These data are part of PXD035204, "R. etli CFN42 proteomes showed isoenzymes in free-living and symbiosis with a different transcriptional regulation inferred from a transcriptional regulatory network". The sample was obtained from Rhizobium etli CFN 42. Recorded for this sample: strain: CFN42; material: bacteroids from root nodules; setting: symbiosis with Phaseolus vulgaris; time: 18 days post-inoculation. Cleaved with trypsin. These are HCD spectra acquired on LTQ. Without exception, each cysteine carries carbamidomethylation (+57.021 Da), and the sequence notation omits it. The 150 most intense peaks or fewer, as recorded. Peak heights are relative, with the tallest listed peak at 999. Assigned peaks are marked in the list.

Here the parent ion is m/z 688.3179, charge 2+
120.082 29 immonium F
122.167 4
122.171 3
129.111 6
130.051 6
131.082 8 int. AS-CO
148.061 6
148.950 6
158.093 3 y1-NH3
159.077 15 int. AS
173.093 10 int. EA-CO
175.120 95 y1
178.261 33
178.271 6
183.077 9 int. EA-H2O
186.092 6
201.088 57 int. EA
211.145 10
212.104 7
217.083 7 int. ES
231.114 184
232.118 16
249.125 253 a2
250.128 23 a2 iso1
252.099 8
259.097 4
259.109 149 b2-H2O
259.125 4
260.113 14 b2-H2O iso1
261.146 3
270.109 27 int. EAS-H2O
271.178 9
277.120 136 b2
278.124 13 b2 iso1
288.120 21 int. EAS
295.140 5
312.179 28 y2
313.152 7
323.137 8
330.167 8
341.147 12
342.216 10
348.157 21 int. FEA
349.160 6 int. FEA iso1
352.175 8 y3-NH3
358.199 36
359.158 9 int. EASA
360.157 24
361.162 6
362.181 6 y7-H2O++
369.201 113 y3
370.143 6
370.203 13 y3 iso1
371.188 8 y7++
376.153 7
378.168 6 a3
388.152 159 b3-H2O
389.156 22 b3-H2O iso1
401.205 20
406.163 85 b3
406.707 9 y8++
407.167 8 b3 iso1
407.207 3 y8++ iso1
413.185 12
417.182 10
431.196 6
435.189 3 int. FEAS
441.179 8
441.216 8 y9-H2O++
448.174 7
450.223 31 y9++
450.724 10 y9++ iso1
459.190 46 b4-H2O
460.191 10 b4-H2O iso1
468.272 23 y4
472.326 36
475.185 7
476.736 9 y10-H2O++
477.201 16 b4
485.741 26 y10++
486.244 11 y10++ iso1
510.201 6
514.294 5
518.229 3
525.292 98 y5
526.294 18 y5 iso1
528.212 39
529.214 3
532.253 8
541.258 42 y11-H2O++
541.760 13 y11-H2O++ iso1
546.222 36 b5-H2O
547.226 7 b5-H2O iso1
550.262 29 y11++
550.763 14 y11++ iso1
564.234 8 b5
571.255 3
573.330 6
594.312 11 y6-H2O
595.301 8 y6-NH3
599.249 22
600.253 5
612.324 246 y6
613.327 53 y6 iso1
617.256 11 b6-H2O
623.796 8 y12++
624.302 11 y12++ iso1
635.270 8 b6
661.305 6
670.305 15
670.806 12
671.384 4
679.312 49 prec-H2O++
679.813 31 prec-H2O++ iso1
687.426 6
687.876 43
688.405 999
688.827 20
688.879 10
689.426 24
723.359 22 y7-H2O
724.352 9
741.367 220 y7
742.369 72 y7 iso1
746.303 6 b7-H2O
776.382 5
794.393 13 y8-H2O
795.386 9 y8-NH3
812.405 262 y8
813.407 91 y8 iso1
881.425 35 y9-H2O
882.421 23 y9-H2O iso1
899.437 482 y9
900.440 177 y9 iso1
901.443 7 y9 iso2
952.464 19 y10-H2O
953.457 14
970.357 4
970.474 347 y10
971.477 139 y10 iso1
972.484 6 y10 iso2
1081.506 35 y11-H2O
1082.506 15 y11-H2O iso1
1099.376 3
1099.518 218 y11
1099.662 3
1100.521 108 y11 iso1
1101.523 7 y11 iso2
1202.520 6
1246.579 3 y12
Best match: EFEASAESGVGHR
Confidence: 0.99
Other possibilities: none close
PTMs: none
Calculated mass: 1374.6164 Da
Mass error: +3.5 ppm
Matched intensity: 71%
Cleavages seen: 12 of 12
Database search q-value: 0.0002
Protein: Probable transcriptional regulator protein, GntR family (RHE_PD00082, Q8KL11)
Protein positions: 179-191
Protein's organism: Rhizobium etli